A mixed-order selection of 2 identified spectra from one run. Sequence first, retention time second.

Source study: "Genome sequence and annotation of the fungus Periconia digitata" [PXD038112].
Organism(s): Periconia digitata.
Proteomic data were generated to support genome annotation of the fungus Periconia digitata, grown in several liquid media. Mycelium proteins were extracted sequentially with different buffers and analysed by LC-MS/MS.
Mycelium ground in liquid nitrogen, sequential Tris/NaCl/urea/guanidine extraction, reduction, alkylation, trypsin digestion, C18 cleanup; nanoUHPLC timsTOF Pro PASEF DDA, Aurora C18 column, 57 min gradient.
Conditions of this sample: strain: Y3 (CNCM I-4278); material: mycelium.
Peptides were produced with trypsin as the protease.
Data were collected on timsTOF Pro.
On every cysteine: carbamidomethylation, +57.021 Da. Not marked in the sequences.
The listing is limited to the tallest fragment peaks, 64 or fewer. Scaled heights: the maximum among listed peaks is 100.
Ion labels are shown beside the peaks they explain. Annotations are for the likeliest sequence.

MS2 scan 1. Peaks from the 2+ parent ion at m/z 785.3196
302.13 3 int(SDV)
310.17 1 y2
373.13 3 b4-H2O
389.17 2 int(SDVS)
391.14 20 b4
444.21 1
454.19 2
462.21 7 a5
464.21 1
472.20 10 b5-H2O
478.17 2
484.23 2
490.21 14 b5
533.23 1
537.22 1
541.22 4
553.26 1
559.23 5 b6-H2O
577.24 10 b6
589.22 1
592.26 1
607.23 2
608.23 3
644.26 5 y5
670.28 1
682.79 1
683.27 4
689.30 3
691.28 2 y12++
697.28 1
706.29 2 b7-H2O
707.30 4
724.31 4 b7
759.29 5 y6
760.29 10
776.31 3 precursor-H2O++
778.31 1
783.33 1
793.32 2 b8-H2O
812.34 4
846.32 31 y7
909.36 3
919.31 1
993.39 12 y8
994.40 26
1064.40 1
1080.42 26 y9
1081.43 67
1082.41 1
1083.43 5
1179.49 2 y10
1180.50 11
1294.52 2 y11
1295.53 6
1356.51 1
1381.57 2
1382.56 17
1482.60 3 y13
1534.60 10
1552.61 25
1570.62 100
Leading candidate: STSDVSFSDCSSYK (confident)
RT: 17.1 min

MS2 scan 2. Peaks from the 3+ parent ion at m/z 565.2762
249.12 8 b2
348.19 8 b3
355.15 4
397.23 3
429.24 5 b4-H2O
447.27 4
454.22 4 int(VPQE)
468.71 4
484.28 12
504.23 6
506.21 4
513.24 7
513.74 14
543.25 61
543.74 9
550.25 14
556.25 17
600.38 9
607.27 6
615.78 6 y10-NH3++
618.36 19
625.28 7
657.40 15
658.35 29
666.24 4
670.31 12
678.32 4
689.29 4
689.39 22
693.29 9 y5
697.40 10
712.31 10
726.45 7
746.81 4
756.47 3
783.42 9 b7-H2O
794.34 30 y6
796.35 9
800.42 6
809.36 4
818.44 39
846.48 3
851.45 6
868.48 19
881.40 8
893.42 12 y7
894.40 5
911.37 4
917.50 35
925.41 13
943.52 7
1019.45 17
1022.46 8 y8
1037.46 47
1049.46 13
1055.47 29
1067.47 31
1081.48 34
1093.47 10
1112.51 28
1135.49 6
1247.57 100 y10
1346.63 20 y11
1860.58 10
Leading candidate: TFVVPQEVTDMYHK (confident)
RT: 29.7 min